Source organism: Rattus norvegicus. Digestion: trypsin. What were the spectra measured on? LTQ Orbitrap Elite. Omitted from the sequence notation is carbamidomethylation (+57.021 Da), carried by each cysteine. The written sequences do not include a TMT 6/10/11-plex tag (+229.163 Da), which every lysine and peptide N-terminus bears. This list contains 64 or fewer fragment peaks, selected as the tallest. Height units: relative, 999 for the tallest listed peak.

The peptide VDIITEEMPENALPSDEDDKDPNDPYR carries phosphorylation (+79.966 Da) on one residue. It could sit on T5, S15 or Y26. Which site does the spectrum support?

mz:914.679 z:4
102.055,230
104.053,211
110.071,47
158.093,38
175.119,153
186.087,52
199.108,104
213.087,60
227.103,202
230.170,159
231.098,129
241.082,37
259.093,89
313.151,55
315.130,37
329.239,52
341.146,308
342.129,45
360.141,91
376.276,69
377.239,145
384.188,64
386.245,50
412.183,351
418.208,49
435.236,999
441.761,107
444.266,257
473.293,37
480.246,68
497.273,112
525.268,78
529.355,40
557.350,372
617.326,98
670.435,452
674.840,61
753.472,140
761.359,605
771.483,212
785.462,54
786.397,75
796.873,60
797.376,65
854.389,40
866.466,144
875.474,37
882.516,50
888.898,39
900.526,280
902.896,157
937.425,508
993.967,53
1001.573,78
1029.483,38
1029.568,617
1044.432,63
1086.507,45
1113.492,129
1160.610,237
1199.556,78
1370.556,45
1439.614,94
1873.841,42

It is S15, and not T5, that fits b(6) at 900.526, b(7) at 1029.568 and b(8) at 1160.610. A modification at S15 accounts for y(3) at 435.236, y(8)²⁺ at 617.326 and y(6) at 761.359, whereas one at Y26 does not. The residue carrying it is S15: VDIITEEMPENALPS(+79.97)DEDDKDPNDPYR.

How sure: 0.99
Marked peaks: 102.055 = Imm-E, 104.053 = Imm-M, 158.093 = y(1)-NH3, 175.119 = y(1), 186.087 = int(NA), 199.108 = int(PE-CO), 213.087 = int(DP), 227.103 = int(PE), 230.170 = whole tag, 231.098 = int(TE), 241.082 = int(EE-H2O), 259.093 = int(EE), 315.130 = int(ENA), 329.239 = b(1), 341.146 = int(PEN), 342.129 = int(TEE-H2O), 360.141 = int(TEE), 412.183 = int(PENA), 418.208 = y(3)-NH3, 435.236 = y(3), 444.266 = b(2), 473.293 = int(DK), 525.268 = int(PENAL), 529.355 = a(3), 557.350 = b(3), 617.326 = y(8)²⁺, 670.435 = b(4), 674.840 = y(9)²⁺, 753.472 = b(5)-H2O, 761.359 = y(6), 771.483 = b(5), 796.873 = y(11)²⁺, 797.376 = y(11)²⁺ iso1, 854.389 = y(12)²⁺, 882.516 = b(6)-H2O, 888.898 = y(13)-H3PO4²⁺, 900.526 = b(6), 937.425 = y(14)-H3PO4²⁺, 993.967 = y(15)-H3PO4²⁺, 1001.573 = a(7), 1029.483 = y(16)-H3PO4²⁺, 1029.568 = b(7), 1086.507 = y(17)-H3PO4²⁺, 1160.610 = b(8), 1199.556 = y(19)-H3PO4²⁺, 1873.841 = y(14)-H3PO4